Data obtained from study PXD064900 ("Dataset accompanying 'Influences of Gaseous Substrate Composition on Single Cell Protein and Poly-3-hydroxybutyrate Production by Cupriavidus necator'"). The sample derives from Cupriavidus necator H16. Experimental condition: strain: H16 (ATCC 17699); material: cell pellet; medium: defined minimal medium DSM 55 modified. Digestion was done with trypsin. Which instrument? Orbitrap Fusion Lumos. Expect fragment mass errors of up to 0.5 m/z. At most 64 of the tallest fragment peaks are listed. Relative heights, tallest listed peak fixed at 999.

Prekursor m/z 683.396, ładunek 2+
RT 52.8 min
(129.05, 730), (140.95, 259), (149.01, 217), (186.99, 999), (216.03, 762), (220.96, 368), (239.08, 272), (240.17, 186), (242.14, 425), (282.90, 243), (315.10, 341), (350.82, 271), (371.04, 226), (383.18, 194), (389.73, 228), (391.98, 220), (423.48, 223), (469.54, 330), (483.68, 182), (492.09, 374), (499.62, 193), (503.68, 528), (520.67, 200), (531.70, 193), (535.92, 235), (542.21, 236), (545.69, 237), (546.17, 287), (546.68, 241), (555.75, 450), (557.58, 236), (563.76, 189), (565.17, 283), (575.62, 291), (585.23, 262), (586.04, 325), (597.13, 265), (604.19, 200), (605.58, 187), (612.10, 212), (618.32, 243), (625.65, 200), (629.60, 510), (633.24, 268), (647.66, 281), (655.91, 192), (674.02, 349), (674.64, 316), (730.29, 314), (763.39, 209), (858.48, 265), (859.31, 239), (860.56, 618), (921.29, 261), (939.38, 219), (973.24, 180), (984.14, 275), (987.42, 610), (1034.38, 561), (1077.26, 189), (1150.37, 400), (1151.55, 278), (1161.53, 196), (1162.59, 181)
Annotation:
| m/z | ion |
|---|---|
| 186.99 | y2 +PA |
| 315.10 | y3 +K |
| 586.04 | y6 +SAI |
| 542.21 | y11++ |
| 282.90 | b3 +QGP |
| 763.39 | b8-NH3 |
| 1161.53 | b12-H2O |
| 383.18 | a4 |
| 674.02 | parent-H2O++ |
Potential peptides:
1. QGPKGLQASAIKPA (fairly confident, 90%)
Elemental formula: C60H104N18O18 | Monoisotopic mass: 1364.7776 Da | Protein match: Cold shock-like protein CspA (H16_B0002, Q0K5B6) | Order taken from the database: Q1-P3, K4-A8, S9-I11, P13-A14